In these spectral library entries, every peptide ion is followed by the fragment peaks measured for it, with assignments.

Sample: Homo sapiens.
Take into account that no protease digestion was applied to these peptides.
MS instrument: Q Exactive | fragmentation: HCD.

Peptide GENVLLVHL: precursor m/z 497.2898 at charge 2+
70.066 | 30; 72.081 | 37 immonium V; 73.065 | 37; 74.061 | 7; 75.045 | 14; 81.071 | 5; 84.045 | 15 immonium E-H2O; 84.081 | 9; 86.097 | 100 immonium L/I; 87.045 | 6
87.056 | 16 immonium N; 89.060 | 13; 102.055 | 21 immonium E; 104.071 | 18; 110.072 | 16 immonium H; 113.060 | 12; 118.087 | 6; 120.081 | 40; 122.081 | 27; 123.117 | 14
129.055 | 6; 129.102 | 10; 131.070 | 21; 132.102 | 23 y1; 133.086 | 12; 136.075 | 6; 141.066 | 15; 143.094 | 7; 147.102 | 48; 149.081 | 10
159.076 | 25 a2; 166.086 | 21; 173.092 | 8; 185.116 | 6; 186.124 | 16; 187.071 | 26 b2; 189.087 | 14; 197.129 | 9; 201.087 | 10; 202.107 | 12
203.128 | 6; 214.119 | 7; 215.139 | 9; 217.082 | 21; 241.082 | 9; 243.133 | 12; 251.150 | 6 y2-H2O; 269.161 | 40 y2; 301.114 | 19 b3; 339.204 | 6
350.218 | 6 y3-H2O; 368.229 | 10 y3; 370.124 | 6; 372.188 | 7 a4; 397.218 | 9; 400.181 | 6 b4; 468.246 | 6; 481.314 | 17 y4; 488.771 | 5 p-NH3²⁺; 534.340 | 11
594.397 | 30 y5; 663.383 | 16; 776.466 | 14; 807.505 | 8 y7
Estimated confidence: 99%

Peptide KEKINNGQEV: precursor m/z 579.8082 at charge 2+
84.045 | 21 immonium E-H2O; 84.081 | 71 immonium K-NH3; 86.097 | 31 immonium L/I; 97.070 | 18; 101.072 | 9 immonium Q; 102.055 | 13 immonium E; 104.071 | 9; 110.072 | 40; 118.087 | 22 y1; 122.081 | 12
127.039 | 6; 129.103 | 100; 147.102 | 11; 167.056 | 20; 183.066 | 6; 183.113 | 10; 186.088 | 8; 229.118 | 66 y2-H2O; 240.133 | 26 b2-H2O; 247.129 | 19 y2
258.145 | 7 b2; 299.693 | 53; 347.173 | 9; 360.197 | 35; 360.531 | 20; 386.238 | 9 b3; 392.716 | 6 b7²⁺; 401.234 | 11; 412.187 | 7; 418.099 | 7
434.240 | 9; 439.721 | 11; 448.238 | 9 b8-NH3²⁺; 456.746 | 12 b8²⁺; 476.002 | 8; 481.205 | 12; 498.762 | 7; 499.327 | 7 b4; 501.597 | 8; 503.754 | 9
504.244 | 8; 504.745 | 8; 507.275 | 6; 512.760 | 35 b9-NH3²⁺; 521.267 | 23 b9²⁺; 526.858 | 13; 530.267 | 7; 542.618 | 8; 544.870 | 35; 546.844 | 10
547.780 | 24; 562.796 | 7; 562.879 | 26; 570.806 | 8 p-H2O²⁺; 571.299 | 32 p-NH3²⁺; 614.361 | 7; 702.677 | 7; 784.420 | 11 b7; 895.459 | 11 b8-NH3; 901.471 | 7 y8
912.495 | 39 b8; 913.479 | 10; 1024.513 | 7 b9-NH3; 1030.514 | 11 y9
Estimated confidence: 99%

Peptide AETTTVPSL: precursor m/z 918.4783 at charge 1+
70.066 | 31 immonium P; 71.050 | 10; 72.082 | 30 immonium V; 73.066 | 32; 75.045 | 11; 84.081 | 23; 86.097 | 48 immonium L/I; 104.071 | 11; 120.081 | 13; 122.081 | 18
129.091 | 9; 129.102 | 42; 131.070 | 14; 132.102 | 13 y1; 136.076 | 18; 147.102 | 94; 149.081 | 12; 171.101 | 10; 183.066 | 14; 185.093 | 21
186.087 | 10; 201.090 | 15 b2; 203.128 | 10; 217.082 | 9; 219.085 | 11; 226.118 | 20; 231.097 | 9; 255.124 | 9; 284.161 | 14 VPS internal; 286.139 | 12
291.144 | 11; 300.156 | 10; 302.136 | 15 b3; 316.187 | 84 y3; 357.214 | 31; 383.191 | 30; 385.163 | 11; 385.215 | 15; 401.202 | 18; 415.255 | 14 y4
439.103 | 14; 450.200 | 17; 456.249 | 12; 457.113 | 17; 466.229 | 16; 468.208 | 48; 484.240 | 11; 486.219 | 51 b5-H2O; 504.227 | 15 b5; 514.250 | 9
522.256 | 10; 523.253 | 11; 531.810 | 33; 532.312 | 18; 540.269 | 13; 541.261 | 14; 545.807 | 24; 546.312 | 14; 549.267 | 55; 567.277 | 100
575.309 | 10; 585.288 | 71 b6-H2O; 603.303 | 19 b6; 632.333 | 9
Estimated confidence: 98%